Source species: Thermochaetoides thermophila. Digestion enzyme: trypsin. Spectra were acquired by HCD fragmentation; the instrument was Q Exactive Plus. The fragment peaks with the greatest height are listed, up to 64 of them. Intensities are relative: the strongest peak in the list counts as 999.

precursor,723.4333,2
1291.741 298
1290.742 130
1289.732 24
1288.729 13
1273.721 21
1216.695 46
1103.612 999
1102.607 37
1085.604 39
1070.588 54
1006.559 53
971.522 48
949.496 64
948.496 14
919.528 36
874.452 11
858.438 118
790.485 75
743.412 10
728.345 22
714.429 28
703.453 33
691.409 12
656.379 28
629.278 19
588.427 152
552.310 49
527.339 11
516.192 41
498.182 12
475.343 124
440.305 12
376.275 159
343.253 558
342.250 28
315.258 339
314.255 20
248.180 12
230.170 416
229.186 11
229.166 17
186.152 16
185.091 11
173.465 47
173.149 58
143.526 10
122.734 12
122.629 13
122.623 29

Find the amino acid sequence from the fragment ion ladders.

The neutral mass calculated from the precursor m/z 723.4333 and charge 2+ is 1444.852 Da.

The y ions, taken from the C-terminus, build up from water plus a proton (19.018):
y1 376.275: +357.257 = K(+229.16)
y2 475.343: +99.068 = V
y3 588.427: +113.084 = L/I
y4 703.453: +115.026 = D
y5 790.485: +87.032 = S
y6 919.528: +129.043 = E
y7 1006.559: +87.031 = S
y8 1103.612: +97.053 = P
The last y ion falls 342.25 short of MH+, which corresponds to L/I with the terminal +229.16

Series: b; read from: N-terminus; start: a proton (1.007):
b1 343.253: +342.246 = L/I with the terminal +229.16
b2 440.305: +97.052 = P
b3 527.339: +87.034 = S
b4 656.379: +129.040 = E
b5 743.412: +87.033 = S
b6 858.438: +115.026 = D
b7 971.522: +113.084 = L/I
b8 1070.588: +99.066 = V
Last b ion to whole peptide (MH+, less water): 357.26 = K(+229.16)

With a calculated mass of 1444.854 Da, [TMT6plex]-IPSESDIVK[TMT6plex] is the matched peptide. The ladders do not distinguish L from I.

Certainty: 99%
Labelled peaks: y8 (1103.61) | b1 (343.25) | cleaved tag (230.17) | a1 (315.26) | y1 (376.28) | y3 (588.43) | y2 (475.34) | b6 (858.44) | y5 (790.49) | b8 (1070.59) | y7 (1006.56) | y8++ (552.31) | b7 (971.52) | internal-PSESD (516.19) | y8-H2O (1085.60) | y6 (919.53) | y4 (703.45) | b4 (656.38) | parent-H2O++ (714.43) | internal-PSESDI (629.28) | b2 (440.31) | internal-PS (185.09) | b3 (527.34) | b5 (743.41)